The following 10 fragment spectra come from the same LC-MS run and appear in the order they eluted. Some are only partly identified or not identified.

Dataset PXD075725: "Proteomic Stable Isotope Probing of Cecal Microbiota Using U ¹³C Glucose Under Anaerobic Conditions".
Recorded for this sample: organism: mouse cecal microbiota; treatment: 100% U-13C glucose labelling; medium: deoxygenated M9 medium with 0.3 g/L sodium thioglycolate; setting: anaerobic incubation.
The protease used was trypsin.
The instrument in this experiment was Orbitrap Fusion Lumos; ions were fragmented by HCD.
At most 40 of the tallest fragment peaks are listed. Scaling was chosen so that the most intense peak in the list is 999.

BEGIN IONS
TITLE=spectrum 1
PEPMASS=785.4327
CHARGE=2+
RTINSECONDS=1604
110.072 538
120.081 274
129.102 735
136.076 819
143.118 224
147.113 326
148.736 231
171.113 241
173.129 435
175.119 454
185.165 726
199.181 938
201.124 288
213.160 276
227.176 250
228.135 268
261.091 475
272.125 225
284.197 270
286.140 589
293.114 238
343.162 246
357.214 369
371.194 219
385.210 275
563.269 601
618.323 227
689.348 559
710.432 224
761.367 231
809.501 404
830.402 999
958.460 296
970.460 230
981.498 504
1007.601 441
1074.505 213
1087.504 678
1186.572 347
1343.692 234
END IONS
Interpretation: LIGAAQRVPTPTGSTT [80%]
Matched peaks: 199.181 -> a2, 563.269 -> y6, 1007.601 -> b10, 809.501 -> b8, 284.197 -> b3, 227.176 -> b2, 343.162 -> internal-PTGS, 1343.692 -> y14, 761.367 -> y8, 710.432 -> b7

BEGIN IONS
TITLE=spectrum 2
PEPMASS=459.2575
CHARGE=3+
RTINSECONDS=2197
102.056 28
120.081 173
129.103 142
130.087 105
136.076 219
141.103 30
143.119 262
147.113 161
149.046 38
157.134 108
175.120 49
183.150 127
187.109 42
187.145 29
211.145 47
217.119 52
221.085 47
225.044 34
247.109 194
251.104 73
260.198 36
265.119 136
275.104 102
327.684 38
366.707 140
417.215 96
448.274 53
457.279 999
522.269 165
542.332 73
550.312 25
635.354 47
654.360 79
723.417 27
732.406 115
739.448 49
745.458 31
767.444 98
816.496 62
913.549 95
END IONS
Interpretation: EYGIPAD(+14.02)RLSIK [70%]; or EYGIPADR(+14.02)LSIK [15%]
These differ only in where the modification sits.
Matched peaks (first sequence): 457.279 -> y8²⁺, 136.076 -> immonium Y, 147.113 -> y1, 129.103 -> y1-H2O, 265.119 -> a2, 183.150 -> internal-IP-CO, 130.087 -> y1-NH3, 275.104 -> b2-H2O, 913.549 -> y8, 654.360 -> internal-PAD(+14.02)RLS, 542.332 -> y10²⁺, 816.496 -> y7, 448.274 -> y8-H2O²⁺, 211.145 -> internal-IP, 260.198 -> y2, 745.458 -> y6, 102.056 -> a1

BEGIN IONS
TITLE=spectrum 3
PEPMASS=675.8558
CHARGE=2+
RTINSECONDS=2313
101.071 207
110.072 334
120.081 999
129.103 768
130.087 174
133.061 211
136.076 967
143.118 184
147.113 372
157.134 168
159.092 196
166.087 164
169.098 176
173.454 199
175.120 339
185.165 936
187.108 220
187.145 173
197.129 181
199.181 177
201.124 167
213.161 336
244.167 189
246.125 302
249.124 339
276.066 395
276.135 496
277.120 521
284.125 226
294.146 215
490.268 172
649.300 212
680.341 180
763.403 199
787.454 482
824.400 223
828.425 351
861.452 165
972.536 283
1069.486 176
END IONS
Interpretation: IVNNEKYPVQF [75%]
Matched peaks: 120.081 -> immonium F, 136.076 -> immonium Y, 185.165 -> a2, 277.120 -> y2-NH3, 276.135 -> y2-H2O, 213.161 -> b2, 294.146 -> y2, 101.071 -> immonium Q, 490.268 -> y4, 861.452 -> b7, 166.087 -> y1

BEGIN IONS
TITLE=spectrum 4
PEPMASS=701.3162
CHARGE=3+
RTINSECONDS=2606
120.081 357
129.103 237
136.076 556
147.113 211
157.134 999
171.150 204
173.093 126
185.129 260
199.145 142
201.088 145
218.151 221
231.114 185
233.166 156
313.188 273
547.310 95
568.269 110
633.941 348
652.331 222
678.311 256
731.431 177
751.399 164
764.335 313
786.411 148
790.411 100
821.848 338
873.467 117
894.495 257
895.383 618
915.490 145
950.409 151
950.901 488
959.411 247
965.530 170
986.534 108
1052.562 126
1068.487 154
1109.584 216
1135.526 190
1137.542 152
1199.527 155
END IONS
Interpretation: AIQFDGN(+0.98)GYSEEWKEEAK [95%]
Modified residues: deamidation on N7 | Mass error: -0.4 ppm | Intensity explained: 64%
Matched peaks: 157.134 -> a2, 895.383 -> y15²⁺, 136.076 -> immonium Y, 950.901 -> y16-NH3²⁺, 120.081 -> immonium F, 821.848 -> y14²⁺, 764.335 -> y13²⁺, 313.188 -> b3, 185.129 -> b2, 678.311 -> y11²⁺, 959.411 -> y16²⁺, 129.103 -> y1-H2O, 218.151 -> y2, 147.113 -> y1, 1135.526 -> y9, 950.409 -> y16-H2O²⁺, 201.088 -> internal-EA, 173.093 -> internal-EA-CO, 568.269 -> y9²⁺, 790.411 -> y6

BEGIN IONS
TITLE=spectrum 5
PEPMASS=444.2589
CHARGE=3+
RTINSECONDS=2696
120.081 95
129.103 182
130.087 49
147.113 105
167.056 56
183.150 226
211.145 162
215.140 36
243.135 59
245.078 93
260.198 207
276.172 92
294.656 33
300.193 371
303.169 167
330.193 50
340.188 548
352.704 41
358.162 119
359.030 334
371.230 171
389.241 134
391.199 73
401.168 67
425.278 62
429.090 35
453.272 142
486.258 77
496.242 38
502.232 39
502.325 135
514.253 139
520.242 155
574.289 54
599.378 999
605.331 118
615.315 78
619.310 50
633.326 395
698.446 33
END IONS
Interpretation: FKDEIVPIE(+14.02)VK [45%]
Matched peaks: 599.378 -> y5, 633.326 -> b5, 300.193 -> y5²⁺, 183.150 -> internal-PI-CO, 129.103 -> y1-H2O, 371.230 -> y3-H2O, 211.145 -> internal-PI, 520.242 -> b4, 453.272 -> internal-VPIE(+14.02), 502.325 -> y4, 389.241 -> y3, 358.162 -> internal-DEI, 605.331 -> a5, 147.113 -> y1, 120.081 -> immonium F, 245.078 -> internal-DE, 276.172 -> b2, 615.315 -> b5-H2O, 486.258 -> internal-KDEI, 391.199 -> b3, 243.135 -> internal-EI, 130.087 -> y1-NH3, 502.232 -> b4-H2O, 215.140 -> internal-EI-CO, 698.446 -> y6

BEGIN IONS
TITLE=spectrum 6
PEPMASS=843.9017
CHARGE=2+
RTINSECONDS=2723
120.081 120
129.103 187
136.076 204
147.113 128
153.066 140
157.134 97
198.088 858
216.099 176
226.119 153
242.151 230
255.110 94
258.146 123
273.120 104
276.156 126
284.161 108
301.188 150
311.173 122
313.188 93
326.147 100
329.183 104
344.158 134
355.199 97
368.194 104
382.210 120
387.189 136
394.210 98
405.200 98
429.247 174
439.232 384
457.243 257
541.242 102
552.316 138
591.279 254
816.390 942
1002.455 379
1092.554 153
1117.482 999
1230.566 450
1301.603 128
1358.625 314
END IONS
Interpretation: GSALGALN(+0.98)GEPQWEEK [99%]
Modified residues: deamidation on N8 | Mass error: -0.5 ppm | Intensity explained: 82%
Matched peaks: 1117.482 -> y9, 816.390 -> y6, 198.088 -> b3-H2O, 1230.566 -> y10, 439.232 -> b6-H2O, 1002.455 -> y8, 1358.625 -> y12, 457.243 -> b6, 591.279 -> y4, 242.151 -> internal-ALG, 129.103 -> y1-H2O, 216.099 -> b3, 429.247 -> a6, 226.119 -> internal-PQ, 301.188 -> a4, 552.316 -> b7-H2O, 387.189 -> y3-H2O, 147.113 -> y1, 1301.603 -> y11, 276.156 -> y2, 258.146 -> y2-H2O, 311.173 -> b4-H2O, 368.194 -> b5-H2O, 329.183 -> b4, 541.242 -> internal-EPQW, 405.200 -> y3, 313.188 -> internal-ALGA

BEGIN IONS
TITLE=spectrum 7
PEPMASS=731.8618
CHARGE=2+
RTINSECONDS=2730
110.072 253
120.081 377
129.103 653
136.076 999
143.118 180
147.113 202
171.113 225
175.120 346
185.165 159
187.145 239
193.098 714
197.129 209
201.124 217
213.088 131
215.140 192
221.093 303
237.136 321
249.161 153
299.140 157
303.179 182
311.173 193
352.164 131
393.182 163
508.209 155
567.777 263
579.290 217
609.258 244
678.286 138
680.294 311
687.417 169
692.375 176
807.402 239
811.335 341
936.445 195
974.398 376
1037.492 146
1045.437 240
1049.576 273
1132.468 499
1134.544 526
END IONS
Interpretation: unknown

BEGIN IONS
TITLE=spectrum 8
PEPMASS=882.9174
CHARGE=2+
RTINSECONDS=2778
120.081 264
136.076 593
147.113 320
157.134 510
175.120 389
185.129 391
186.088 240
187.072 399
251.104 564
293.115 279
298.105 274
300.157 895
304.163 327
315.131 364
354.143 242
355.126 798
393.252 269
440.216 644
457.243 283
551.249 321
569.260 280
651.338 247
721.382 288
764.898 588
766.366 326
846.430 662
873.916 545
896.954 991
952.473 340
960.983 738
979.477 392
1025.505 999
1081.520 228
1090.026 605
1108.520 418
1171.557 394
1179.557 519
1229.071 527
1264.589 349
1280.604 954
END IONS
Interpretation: unknown

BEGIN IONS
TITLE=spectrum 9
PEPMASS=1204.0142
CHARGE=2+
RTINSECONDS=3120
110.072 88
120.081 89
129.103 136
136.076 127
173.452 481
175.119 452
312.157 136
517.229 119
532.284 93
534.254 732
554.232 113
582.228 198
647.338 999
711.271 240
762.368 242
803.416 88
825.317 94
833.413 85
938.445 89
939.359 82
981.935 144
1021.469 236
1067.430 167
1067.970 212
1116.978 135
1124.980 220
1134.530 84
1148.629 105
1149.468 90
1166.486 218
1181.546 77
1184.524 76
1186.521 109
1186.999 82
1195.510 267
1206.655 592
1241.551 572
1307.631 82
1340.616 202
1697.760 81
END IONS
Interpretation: SANGN(+0.98)HENNQVGYC(+57.02)VDLPMMR [65%]; or SAN(+0.98)GNHENNQVGYC(+57.02)VDLPMMR [30%]
These differ only in where the modification sits.
Matched peaks (first sequence): 647.338 -> y5, 534.254 -> y4, 1241.551 -> y10, 175.119 -> y1, 1195.510 -> precursor-NH3²⁺, 762.368 -> y6, 711.271 -> b7, 1021.469 -> y8, 1124.980 -> y19²⁺, 1166.486 -> b11, 1067.970 -> y18²⁺, 1340.616 -> y11, 582.228 -> b6, 1067.430 -> b10, 981.935 -> y16²⁺, 1116.978 -> b20²⁺, 136.076 -> immonium Y, 517.229 -> y4-NH3, 554.232 -> a6, 825.317 -> b8, 1149.468 -> b11-NH3, 110.072 -> immonium H, 939.359 -> b9, 1184.524 -> y9

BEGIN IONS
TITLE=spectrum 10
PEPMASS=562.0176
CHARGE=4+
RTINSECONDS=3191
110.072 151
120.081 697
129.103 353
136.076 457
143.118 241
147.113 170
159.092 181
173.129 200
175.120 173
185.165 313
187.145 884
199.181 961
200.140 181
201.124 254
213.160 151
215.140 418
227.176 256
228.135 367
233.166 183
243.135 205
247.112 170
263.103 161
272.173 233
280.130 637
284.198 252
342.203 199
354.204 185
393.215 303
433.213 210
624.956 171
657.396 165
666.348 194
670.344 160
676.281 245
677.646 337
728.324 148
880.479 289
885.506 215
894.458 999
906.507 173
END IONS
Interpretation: unknown